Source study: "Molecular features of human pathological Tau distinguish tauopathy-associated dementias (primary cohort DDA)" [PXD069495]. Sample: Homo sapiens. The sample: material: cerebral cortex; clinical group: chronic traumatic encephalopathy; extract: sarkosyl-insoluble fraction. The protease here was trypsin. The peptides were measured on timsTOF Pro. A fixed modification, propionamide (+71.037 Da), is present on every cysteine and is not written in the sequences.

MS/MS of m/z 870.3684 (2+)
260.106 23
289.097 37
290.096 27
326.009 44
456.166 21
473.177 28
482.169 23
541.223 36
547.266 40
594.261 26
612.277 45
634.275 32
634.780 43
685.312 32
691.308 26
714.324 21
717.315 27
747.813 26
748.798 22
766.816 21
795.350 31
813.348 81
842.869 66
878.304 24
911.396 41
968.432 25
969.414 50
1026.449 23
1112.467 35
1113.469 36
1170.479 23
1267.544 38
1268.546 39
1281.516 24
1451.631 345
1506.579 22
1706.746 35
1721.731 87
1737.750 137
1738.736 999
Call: NCPSPM(+15.99)QTGATTDDSK, probability 90%
Calculated mass: 1738.7138 Da; Error: +4.8 ppm; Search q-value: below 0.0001; Protein: ELAV-like protein 4 (ELAVL4, P26378); Residues: 35-50; Observed mass: 1738.722 Da; Order taken from the database: P3-S4, M6-D14, S15-K16
Peak labels: 1451.631 -> y14 | 813.348 -> y15 2+ | 634.780 -> y12 2+ 13C | 1268.546 -> y12 13C | 1267.544 -> y12 | 289.097 -> b2 | 634.275 -> y12 2+ | 473.177 -> b4 | 717.315 -> y14-H2O 2+ | 1170.479 -> y11 | 1506.579 -> b14